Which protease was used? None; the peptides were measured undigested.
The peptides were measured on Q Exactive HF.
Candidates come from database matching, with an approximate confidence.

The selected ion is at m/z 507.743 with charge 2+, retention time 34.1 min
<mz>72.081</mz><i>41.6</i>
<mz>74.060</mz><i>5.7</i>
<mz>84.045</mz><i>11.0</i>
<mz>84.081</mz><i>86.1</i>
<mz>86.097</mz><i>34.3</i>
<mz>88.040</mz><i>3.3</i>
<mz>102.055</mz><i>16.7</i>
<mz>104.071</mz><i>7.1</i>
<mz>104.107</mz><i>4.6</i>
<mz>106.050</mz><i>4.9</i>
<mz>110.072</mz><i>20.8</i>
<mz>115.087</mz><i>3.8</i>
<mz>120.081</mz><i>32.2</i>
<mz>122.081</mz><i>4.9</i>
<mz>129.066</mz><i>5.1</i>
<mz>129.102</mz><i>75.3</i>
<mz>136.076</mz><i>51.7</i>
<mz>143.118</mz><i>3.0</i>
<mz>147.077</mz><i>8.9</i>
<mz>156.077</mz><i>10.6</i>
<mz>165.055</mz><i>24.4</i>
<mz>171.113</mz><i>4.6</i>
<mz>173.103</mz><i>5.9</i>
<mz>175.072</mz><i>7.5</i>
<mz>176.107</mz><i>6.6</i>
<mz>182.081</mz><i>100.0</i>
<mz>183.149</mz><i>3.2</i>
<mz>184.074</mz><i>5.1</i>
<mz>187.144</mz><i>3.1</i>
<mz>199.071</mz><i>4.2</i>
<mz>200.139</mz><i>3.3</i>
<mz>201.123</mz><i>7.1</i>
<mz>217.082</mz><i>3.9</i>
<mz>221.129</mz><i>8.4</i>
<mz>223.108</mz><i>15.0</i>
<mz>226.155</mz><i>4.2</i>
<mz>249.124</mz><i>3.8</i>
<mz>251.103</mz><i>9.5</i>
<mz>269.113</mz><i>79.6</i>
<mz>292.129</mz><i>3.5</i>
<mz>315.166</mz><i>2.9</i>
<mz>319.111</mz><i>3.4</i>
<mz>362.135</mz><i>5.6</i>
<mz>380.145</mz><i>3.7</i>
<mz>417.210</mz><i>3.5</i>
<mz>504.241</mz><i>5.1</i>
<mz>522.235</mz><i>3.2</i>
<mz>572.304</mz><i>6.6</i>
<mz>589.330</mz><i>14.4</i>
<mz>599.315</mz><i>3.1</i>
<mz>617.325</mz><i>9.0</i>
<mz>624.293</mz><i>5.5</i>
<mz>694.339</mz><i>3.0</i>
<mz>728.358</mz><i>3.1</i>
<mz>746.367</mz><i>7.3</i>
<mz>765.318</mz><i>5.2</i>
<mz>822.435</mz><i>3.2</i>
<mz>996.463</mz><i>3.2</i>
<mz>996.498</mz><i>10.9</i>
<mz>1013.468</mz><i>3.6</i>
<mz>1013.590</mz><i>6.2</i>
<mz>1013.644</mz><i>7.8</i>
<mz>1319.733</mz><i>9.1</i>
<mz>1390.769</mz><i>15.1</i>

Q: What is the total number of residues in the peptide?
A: Peptide length = 9 residues.

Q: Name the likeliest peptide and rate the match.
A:
* SSKNSLESY (almost certain)

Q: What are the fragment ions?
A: 182.081 [y1], 269.113 [y2], 175.072 [b2], 417.210 [b4], 504.241 [b5], 617.325 [b6], 746.367 [b7], 251.103 [y2-H2O], 380.145 [y3-H2O], 599.315 [b6-H2O], 728.358 [b7-H2O], 147.077 [a2], 589.330 [a6], 315.166 [int. NSL], 84.045 [immonium E-H2O], 84.081 [immonium K-NH3], 86.097 [immonium L/I], 102.055 [immonium E], 136.076 [immonium Y]

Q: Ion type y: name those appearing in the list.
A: y1 and y2.

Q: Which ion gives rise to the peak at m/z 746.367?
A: At m/z 746.367 the ion is b7, which denotes the first 7 residues (SSKNSLE), charge 1+.

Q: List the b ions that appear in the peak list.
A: b2, b4, b5, b6 and b7.